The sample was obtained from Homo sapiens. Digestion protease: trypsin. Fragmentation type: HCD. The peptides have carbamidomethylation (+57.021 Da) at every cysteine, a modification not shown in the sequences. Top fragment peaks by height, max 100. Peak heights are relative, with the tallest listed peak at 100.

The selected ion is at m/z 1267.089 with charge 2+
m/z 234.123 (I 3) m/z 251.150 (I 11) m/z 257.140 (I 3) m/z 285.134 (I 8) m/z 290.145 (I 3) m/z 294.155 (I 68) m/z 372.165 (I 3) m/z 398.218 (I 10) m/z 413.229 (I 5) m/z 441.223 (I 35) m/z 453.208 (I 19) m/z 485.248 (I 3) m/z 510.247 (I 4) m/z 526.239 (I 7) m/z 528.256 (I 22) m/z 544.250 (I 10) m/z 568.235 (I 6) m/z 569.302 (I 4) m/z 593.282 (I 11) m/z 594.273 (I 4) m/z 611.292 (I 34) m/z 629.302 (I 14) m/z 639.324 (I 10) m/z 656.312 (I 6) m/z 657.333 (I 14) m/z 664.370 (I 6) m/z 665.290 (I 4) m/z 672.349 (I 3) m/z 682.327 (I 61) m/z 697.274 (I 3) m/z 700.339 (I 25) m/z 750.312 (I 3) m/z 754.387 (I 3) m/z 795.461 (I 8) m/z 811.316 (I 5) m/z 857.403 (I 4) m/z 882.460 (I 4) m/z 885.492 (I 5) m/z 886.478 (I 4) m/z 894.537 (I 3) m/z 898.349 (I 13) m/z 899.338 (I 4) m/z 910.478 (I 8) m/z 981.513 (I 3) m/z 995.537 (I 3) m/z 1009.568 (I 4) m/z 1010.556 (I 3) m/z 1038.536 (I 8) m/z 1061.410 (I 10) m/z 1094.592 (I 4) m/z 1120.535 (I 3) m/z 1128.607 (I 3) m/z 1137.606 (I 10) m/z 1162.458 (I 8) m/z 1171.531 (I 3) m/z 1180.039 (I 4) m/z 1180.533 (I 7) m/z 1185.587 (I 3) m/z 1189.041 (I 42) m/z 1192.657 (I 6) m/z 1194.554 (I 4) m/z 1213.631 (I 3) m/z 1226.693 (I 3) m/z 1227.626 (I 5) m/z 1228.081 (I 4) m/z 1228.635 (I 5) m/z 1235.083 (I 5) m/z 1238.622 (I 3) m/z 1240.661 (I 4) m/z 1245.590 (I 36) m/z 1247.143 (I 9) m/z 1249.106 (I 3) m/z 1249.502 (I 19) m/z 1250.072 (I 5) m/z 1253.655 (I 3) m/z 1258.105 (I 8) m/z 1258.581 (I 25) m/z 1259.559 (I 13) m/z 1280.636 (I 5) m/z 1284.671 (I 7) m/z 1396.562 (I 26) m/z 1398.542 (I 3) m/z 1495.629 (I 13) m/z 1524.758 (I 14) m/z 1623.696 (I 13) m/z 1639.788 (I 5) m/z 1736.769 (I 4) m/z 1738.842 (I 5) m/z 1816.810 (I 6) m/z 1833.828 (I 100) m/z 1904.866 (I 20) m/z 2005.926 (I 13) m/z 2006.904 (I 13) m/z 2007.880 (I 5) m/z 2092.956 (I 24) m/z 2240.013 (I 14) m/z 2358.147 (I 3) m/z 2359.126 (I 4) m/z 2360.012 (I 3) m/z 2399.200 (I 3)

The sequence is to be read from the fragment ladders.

The neutral mass of the precursor (m/z 1267.089, 2+) is 2532.163 Da.

Reading the y ions from the C-terminus, with water plus a proton (19.018) as the start:
y2 290.145: +271.127 = a gap that may be D + R (this step gives no order)
y3 453.208: +163.063 = Y
y4 568.235: +115.027 = D
y5 697.274: +129.039 = E
y6 811.316: +114.042 = N
y7 898.349: +87.033 = S
y8 1061.410: +163.061 = Y
y9 1162.458: +101.048 = T
y10 1249.502: +87.044 = S
y11 1396.562: +147.060 = F
y12 1495.629: +99.067 = V
y13 1623.696: +128.067 = Q
y14 1736.769: +113.073 = L/I
y15 1833.828: +97.059 = P
y16 1904.866: +71.038 = A
y17 2005.926: +101.060 = T
y18 2092.956: +87.030 = S
y19 2240.013: +147.057 = F
MH+ exceeds the last y ion by 293.16, corresponding to a gap that may be H + R (this step gives no order)

Reading the b ions from the N-terminus, with a proton (1.007) as the start:
b2 294.155: +293.148 = a gap that may be H + R (this step gives no order)
b3 441.223: +147.068 = F
b4 528.256: +87.033 = S
b5 629.302: +101.046 = T
b6 700.339: +71.037 = A
b8 910.478: +210.139 = a gap that may be L/I + P (this step gives no order)
b9 1038.536: +128.058 = Q
b10 1137.606: +99.070 = V
b11 1284.671: +147.065 = F

These singly charged ions give only part of the sequence: [gap 293.148]FSTAPLQVFSTYSNEDY[gap 271.127]. L = Leu or Ile.

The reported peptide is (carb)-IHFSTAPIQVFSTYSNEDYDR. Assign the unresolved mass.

293.148: (carb)-IH, 293.149 by calculation
271.127: DR, 271.128 by calculation
The peptide's calculated mass is 2532.156 Da.

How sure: 99%
Labelled peaks:
257.140 int. HF-CO
285.134 int. HF
290.145 y2
294.155 b2
372.165 int. HFS
413.229 a3
441.223 b3
453.208 y3
510.247 b4-H2O
528.256 b4
568.235 y4
569.302 b10++
611.292 b5-H2O
629.302 b5
672.349 a6
682.327 b6-H2O
697.274 y5
700.339 b6
811.316 y6
898.349 y7
910.478 b8
1038.536 b9
1061.410 y8
1137.606 b10
1162.458 y9
1180.039 b20++
1180.533 y20-NH3++
1189.041 y20++
1249.502 y10
1258.581 precursor-NH3++
1284.671 b11
1396.562 y11
1495.629 y12
1623.696 y13
1736.769 y14
1816.810 y15-NH3
1833.828 y15
1904.866 y16
2005.926 y17
2092.956 y18
2240.013 y19
2360.012 y20-NH3